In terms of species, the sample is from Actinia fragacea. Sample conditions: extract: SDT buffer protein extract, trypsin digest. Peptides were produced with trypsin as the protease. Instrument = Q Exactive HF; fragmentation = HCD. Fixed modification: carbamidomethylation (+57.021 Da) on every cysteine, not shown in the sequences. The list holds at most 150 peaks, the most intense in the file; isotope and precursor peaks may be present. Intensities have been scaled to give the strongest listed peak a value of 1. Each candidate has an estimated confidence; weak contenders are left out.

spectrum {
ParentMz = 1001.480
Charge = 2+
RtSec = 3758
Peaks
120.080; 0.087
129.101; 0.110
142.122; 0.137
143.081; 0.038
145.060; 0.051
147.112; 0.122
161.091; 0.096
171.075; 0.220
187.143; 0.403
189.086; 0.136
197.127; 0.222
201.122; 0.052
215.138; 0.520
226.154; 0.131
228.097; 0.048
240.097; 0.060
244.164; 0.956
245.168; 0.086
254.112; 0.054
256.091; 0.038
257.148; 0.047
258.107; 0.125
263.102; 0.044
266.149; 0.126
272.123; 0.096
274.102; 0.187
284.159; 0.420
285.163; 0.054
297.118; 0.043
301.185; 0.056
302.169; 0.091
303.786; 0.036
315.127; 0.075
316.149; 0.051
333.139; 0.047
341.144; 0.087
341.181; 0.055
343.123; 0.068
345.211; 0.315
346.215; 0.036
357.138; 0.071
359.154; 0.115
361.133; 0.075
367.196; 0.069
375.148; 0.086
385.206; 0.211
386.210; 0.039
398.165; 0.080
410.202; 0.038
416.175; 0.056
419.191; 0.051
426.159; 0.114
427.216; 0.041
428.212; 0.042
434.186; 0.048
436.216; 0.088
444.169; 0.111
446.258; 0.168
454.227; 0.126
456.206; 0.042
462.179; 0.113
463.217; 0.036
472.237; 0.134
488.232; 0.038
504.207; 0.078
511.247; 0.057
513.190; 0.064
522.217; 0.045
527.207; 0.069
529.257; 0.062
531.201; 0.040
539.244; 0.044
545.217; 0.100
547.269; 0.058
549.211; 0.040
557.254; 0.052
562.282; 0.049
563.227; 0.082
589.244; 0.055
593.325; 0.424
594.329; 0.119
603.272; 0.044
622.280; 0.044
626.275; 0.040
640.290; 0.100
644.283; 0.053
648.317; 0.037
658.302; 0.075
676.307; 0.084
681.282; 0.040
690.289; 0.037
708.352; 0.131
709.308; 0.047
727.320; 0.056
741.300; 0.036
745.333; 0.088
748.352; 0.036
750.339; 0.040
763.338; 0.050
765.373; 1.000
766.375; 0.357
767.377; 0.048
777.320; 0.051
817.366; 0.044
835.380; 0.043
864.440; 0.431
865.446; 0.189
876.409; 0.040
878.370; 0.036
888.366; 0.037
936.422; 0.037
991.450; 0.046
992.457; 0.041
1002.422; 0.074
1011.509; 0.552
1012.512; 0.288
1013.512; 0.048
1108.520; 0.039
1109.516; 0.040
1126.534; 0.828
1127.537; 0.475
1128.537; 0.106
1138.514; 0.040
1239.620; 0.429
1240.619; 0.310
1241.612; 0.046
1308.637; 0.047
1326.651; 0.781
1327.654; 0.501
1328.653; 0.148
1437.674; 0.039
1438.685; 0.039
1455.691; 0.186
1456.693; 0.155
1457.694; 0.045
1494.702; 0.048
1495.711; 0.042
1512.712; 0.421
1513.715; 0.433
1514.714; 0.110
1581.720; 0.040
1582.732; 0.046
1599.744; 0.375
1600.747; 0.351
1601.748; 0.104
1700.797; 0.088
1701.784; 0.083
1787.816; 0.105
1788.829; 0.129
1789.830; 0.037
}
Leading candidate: ITSTSGESLDFVGDFTTPK (firm)
Elemental formula: C88H136N20O33; Bond coverage: 17 of 18; Protein: beta-N-acetylhexosaminidase (LOC116300351, A0A6P8IF06); Position in protein: 158-176; Precursor neutral mass: 2000.945 Da; Specificity: one end was not made by the enzyme; Residues the ladder does not order: I1-T2
Assignments: 120.080 is imm. F, 129.101 is y1-H2O, 145.060 is int SG, 147.112 is y1, 161.091 is int TS-CO, 171.075 is int TS-H2O, 187.143 is a2, 189.086 is int TS, 197.127 is b2-H2O, 201.122 is int SL, 215.138 is b2, 226.154 is y2-H2O, 244.164 is y2, 245.168 is y2 iso1, 256.091 is int SGE-H2O, 263.102 is int DF, 272.123 is int VGD, 274.102 is int SGE, 284.159 is b3-H2O, 285.163 is b3-H2O iso1, 302.169 is b3, 316.149 is int SLD, 333.139 is int STSG, 345.211 is y3, 346.215 is y3 iso1, 361.133 is int SGES, 375.148 is int TSGE, 385.206 is b4-H2O, 386.210 is b4-H2O iso1, 419.191 is int DFVG, 446.258 is y4, 463.217 is int SLDF, 472.237 is b5-H2O, 529.257 is b6-H2O, 547.269 is b6, 593.325 is y5, 594.329 is y5 iso1, 648.317 is a7, 658.302 is b7-H2O, 676.307 is b7, 708.352 is y6, 745.333 is b8-H2O, 748.352 is y7-NH3, 763.338 is b8, 765.373 is y7, 766.375 is y7 iso1, 767.377 is y7 iso2, 864.440 is y8, 865.446 is y8 iso1, 936.422 is y18-NH3 2+, 991.450 is b10, 992.457 is b10 iso1, 1011.509 is y9, 1012.512 is y9 iso1, 1013.512 is y9 iso2, 1108.520 is y10-H2O, 1109.516 is y10-NH3, 1126.534 is y10, 1127.537 is y10 iso1, 1128.537 is y10 iso2, 1138.514 is b11, 1239.620 is y11, 1240.619 is y11 iso1, 1241.612 is y11 iso2, 1308.637 is y12-H2O, 1326.651 is y12, 1327.654 is y12 iso1, 1328.653 is y12 iso2, 1437.674 is y13-H2O, 1438.685 is y13-H2O iso1, 1455.691 is y13, 1456.693 is y13 iso1, 1457.694 is y13 iso2, 1494.702 is y14-H2O, 1495.711 is y14-H2O iso1, 1512.712 is y14, 1513.715 is y14 iso1, 1514.714 is y14 iso2, 1581.720 is y15-H2O, 1582.732 is y15-H2O iso1, 1599.744 is y15, 1600.747 is y15 iso1, 1601.748 is y15 iso2, 1700.797 is y16, 1787.816 is y17, 1788.829 is y17 iso1, 1789.830 is y17 iso2